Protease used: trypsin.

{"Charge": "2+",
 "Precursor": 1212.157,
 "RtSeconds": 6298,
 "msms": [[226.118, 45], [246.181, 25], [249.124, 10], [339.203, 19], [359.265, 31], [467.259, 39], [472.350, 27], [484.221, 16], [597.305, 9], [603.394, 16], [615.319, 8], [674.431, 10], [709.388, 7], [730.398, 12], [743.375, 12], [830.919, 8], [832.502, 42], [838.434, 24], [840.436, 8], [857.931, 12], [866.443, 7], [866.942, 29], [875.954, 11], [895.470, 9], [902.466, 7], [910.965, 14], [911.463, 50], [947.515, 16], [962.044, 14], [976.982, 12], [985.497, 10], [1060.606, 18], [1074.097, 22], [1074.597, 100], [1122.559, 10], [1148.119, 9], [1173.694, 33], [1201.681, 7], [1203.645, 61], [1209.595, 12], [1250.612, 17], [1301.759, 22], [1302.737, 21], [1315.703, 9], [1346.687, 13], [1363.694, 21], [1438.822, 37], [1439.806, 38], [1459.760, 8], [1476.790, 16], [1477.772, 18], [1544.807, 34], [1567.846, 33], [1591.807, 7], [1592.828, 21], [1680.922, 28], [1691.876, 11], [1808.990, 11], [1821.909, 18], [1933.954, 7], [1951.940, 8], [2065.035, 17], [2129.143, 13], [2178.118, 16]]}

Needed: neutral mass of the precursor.
Take the m/z, subtract 1.00728, multiply what remains by 2, and you get 2422.299 Da.

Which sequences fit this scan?
EFPQLQLEHQLIDSAAMLLVK (confident)

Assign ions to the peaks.
  1203.645 precursor-17^2+
  226.118 PQ internal
  832.502 y8
  467.259 PQLQ internal
  1438.822 y13
  1567.846 y14
  1173.694 y11
  359.265 y3
  866.942 b15-17^2+
  1680.922 y15
  472.350 y4
  246.181 y2
  838.434 b7-18
  1074.097 y19^2+
  1301.759 y12
  1363.694 b11
  339.203 PQL internal
  1060.606 y10
  2065.035 b18
  1250.612 b10
  1476.790 b12
  603.394 y5
  484.221 b4-18
  947.515 y9
  2178.118 b19
  910.965 b16^2+
  1346.687 b11-17
  2129.143 y19-18
  743.375 b6
  1808.990 y16
  985.497 b8
  674.431 y6
  249.124 a2
  1122.559 b9
  597.305 b5-18
  615.319 b5
  830.919 b14-18^2+
  1459.760 b12-17
  1951.940 b17
  1591.807 b13
  709.388 PQLQLE internal
  1933.954 b17-18
  866.443 b15-18^2+
  902.466 b16-17^2+

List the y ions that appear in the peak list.
y2, y3, y4, y5, y6, y8, y9, y10, y11, y12, y13, y14, y15, y16 and y19.

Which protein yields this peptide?
3-isopropylmalate dehydrogenase (LEU1, Q6TWC4), residues 214 to 234 (shared; other genes: 1).

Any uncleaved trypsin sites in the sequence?
None.

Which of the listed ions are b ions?
b5, b6, b8, b9, b10, b11, b12, b13, b16, b17, b18 and b19.